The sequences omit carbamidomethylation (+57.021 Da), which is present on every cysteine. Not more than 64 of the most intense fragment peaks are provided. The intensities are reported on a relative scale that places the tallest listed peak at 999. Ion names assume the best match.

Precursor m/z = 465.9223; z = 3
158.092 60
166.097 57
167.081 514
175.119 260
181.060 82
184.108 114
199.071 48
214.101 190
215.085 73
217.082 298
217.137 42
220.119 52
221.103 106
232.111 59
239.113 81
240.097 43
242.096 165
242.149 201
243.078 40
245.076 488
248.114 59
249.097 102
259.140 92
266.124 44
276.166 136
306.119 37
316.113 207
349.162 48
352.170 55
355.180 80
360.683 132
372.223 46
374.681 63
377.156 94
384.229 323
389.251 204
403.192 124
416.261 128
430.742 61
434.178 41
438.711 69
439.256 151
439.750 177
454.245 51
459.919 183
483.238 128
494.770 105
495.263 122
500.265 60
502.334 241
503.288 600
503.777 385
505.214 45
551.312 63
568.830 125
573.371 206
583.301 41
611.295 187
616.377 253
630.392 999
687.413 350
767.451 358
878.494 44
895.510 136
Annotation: y1-NH3 = 158.09, y1 = 175.12, a2 = 232.11, b2-H2O = 242.10, int(LQ) = 242.15, b2-NH3 = 243.08, y2-NH3 = 259.14, int(QH) = 266.12, y2 = 276.17, b3-H2O = 355.18, y3-NH3 = 372.22, b6-H2O^2+ = 374.68, y7^2+ = 384.23, y3 = 389.25, b7-H2O^2+ = 403.19, b8-H2O^2+ = 438.71, y8-H2O^2+ = 439.26, y8-NH3^2+ = 439.75, precursor-H2O^3+ = 459.92, b4-H2O = 483.24, y4 = 502.33, y9-H2O^2+ = 503.29, y9-NH3^2+ = 503.78, y10^2+ = 568.83, y5 = 573.37, b5-H2O = 611.30, y6 = 630.39, y7 = 767.45, y8 = 895.51
Best match: QMLQQHGALLTR
Estimated confidence: very strong
Competing matches: none found
PTMs: none
Monoisotopic mass: 1394.7453 Da
Intensity explained: 58%
Precursor neutral mass: 1394.745 Da
Likely interfering peptide: DEALSGLAR, charge 2, m/z 466.25; its peaks: b2 = 245.08, b3 = 316.11, y4 = 416.26, y6 = 616.38, y7 = 687.41

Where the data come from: Species in the dataset: Alteromonas macleodii and Ruegeria pomeroyi DSS-3. Recorded for this sample: strain: DSS-3; material: cells; medium: acetate. Proteins were cut into peptides with trypsin. Acquisition was done on Orbitrap Fusion.